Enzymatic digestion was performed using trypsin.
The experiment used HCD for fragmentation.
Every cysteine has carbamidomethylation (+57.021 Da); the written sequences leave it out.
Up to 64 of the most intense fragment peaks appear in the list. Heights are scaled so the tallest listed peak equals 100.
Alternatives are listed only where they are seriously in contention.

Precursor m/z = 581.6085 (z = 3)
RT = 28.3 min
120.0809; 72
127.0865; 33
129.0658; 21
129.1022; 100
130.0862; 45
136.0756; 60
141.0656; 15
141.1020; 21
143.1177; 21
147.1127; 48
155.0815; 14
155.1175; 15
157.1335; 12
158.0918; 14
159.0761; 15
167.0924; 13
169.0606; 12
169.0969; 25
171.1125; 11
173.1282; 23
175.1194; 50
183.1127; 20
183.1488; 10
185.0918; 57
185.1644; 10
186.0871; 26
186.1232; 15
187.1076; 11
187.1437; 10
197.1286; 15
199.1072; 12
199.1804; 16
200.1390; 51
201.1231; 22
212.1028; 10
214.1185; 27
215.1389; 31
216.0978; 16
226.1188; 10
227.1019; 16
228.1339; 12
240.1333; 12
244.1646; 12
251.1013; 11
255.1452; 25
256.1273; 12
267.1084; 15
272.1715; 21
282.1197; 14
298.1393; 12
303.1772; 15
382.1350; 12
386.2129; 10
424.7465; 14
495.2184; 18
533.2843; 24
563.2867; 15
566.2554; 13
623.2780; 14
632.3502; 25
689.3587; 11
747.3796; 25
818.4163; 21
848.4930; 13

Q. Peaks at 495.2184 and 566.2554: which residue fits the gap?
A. A gap of 71.0370 fits alanine (A), residue mass 71.0371.

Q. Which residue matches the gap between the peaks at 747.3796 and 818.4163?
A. The residue mass of alanine (A) is 71.0371, which matches the gap of 71.0367.

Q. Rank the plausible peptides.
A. HEDLAGSSQADVFNPR
Reliability: 99%

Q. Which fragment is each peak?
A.
120.0809  imm. F
158.0918  y1-NH3
175.1194  y1
216.0978  internal AGS
255.1452  y2-NH3
267.1084  b2
272.1715  y2
382.1350  b3
386.2129  y3
495.2184  b4
533.2843  y4
566.2554  b5
623.2780  b6
632.3502  y5
747.3796  y6
818.4163  y7

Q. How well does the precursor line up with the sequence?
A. That is an error of +1.0 ppm, since the calculated m/z is 581.6079.

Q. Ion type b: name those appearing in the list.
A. b2, b3, b4, b5 and b6.

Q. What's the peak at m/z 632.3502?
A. What appears at m/z 632.3502 is y5, namely the last 5 residues (VFNPR), charge 1+.

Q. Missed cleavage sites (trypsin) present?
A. It has none.